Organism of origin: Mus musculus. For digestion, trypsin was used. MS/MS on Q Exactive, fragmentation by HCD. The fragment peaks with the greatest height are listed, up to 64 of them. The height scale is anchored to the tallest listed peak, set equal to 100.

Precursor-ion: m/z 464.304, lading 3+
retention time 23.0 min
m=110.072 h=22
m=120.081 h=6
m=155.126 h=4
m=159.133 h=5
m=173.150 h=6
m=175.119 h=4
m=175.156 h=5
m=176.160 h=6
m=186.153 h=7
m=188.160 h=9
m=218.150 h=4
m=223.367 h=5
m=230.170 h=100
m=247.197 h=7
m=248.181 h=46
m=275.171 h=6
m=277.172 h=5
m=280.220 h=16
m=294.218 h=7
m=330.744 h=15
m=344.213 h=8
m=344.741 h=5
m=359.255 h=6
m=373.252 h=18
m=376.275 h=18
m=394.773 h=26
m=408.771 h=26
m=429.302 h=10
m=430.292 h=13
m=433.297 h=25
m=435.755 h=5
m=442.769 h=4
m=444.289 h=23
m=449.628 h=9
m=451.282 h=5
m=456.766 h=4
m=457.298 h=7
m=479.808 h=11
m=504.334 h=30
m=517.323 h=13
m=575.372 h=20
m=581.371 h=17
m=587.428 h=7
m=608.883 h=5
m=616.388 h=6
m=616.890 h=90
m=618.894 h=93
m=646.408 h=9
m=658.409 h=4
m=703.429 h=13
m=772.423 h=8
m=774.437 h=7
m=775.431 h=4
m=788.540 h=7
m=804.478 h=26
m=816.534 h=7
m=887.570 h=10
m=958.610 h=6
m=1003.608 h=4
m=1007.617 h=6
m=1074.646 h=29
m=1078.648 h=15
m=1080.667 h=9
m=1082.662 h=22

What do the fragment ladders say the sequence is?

Charge 3+ and m/z 464.304 put the neutral mass of the precursor at 1389.890 Da.

y series, read from the C-terminus, starting from water plus a proton (19.018):
y1 376.275: +357.257 = K(+229.16)
y2 433.297: +57.022 = G
y3 504.334: +71.037 = A
y4 575.372: +71.038 = A
y5 646.408: +71.036 = A
y6 703.429: +57.021 = G
y7 804.478: +101.049 = T
Remaining mass between the last y ion and MH+: 586.42 = K(+229.16) with the terminal +229.16

b ions read from the N-terminal end; the starting point is a proton (1.007):
b1 587.428: +586.421 = K(+229.16) with the terminal +229.16
b? 816.534: +229.106 = maybe Q + T; order not shown
b? 887.570: +71.036 = A
b? 958.610: +71.040 = A
Subtracting water and the last b ion from MH+: 414.28 = maybe G + K(+229.16); order not shown

So the match is [TMT6plex]-K[TMT6plex]TGAAAGK[TMT6plex], and its mass works out to 1389.891 Da.

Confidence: 0.99
Ion assignments: 230.170 = tag ion; 294.218 = b1²⁺; 344.741 = b2²⁺; 373.252 = b3²⁺; 376.275 = y1; 408.771 = b4²⁺; 433.297 = y2; 444.289 = b5²⁺; 479.808 = b6²⁺; 504.334 = y3; 575.372 = y4; 587.428 = b1; 646.408 = y5; 703.429 = y6; 788.540 = a4; 804.478 = y7; 816.534 = b4; 887.570 = b5; 958.610 = b6